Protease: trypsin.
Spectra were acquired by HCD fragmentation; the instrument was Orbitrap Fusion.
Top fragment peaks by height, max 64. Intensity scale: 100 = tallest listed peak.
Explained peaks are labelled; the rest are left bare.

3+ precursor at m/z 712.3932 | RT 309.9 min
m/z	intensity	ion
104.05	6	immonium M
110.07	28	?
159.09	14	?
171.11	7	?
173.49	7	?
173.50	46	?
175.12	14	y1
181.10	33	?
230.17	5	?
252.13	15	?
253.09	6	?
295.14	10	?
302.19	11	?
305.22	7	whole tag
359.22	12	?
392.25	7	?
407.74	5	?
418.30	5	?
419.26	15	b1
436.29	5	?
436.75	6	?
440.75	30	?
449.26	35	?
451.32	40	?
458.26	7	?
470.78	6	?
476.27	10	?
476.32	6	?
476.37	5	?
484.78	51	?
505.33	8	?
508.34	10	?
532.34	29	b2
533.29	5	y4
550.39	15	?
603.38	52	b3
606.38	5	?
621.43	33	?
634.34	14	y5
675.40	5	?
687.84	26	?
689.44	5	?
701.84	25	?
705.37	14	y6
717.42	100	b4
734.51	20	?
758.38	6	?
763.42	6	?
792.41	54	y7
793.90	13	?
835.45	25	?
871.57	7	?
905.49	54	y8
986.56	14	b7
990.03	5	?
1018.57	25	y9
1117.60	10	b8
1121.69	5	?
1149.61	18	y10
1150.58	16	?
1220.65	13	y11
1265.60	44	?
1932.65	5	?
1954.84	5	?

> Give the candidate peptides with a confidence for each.
* [+304.2071]-NIANPTAMLLSATNMLR: 99%
Likely also present: [+304.2071]-SLTNDWEDHLAVK[+304.2071], charge 3, m/z 712.73; its peaks: y1 451.32, b2 505.33, y2 550.39, b3 606.38, y3 621.43, y4 734.51, b5 835.45, y5 871.57, b8 1265.60